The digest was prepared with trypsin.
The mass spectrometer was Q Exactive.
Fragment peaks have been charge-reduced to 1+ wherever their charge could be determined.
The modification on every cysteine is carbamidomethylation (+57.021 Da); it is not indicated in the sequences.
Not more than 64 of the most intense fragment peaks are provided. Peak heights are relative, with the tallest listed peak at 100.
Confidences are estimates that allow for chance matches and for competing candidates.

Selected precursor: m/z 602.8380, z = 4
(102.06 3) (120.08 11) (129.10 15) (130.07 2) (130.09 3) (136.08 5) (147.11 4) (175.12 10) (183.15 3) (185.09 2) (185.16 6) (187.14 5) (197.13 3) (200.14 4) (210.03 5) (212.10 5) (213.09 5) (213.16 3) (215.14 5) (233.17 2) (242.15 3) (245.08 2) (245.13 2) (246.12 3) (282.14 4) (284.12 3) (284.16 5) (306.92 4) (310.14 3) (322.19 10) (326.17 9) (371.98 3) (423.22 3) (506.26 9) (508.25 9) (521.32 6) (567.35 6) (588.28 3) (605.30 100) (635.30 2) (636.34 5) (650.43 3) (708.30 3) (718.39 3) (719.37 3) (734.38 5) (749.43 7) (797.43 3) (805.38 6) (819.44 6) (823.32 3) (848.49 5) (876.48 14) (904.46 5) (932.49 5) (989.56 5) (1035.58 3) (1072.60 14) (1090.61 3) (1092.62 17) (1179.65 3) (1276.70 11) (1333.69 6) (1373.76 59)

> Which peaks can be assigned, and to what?
175.12: y(1) | 521.32: y(4) | 636.34: y(5) | 749.43: y(6) | 1092.62: y(9) | 1179.65: y(10) | 1276.70: y(11) | 1373.76: y(12) | 129.10: b(2) 2+ | 1035.58: b(9) | 282.14: internal-PPS | 326.17: internal-PLD | 102.06: E immonium | 120.08: F immonium

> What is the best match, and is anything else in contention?
KKPNPLDELPPSPFVLDAFKR, near certain, 99%

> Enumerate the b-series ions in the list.
b2 and b9.

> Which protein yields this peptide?
Elongation factor 1 gamma, putative (Tb11.01.4750, Q382L7), residues 375 to 395; the same sequence is also encoded elsewhere (other genes: 1).

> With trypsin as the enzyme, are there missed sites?
2 left uncut: after K1 and K20.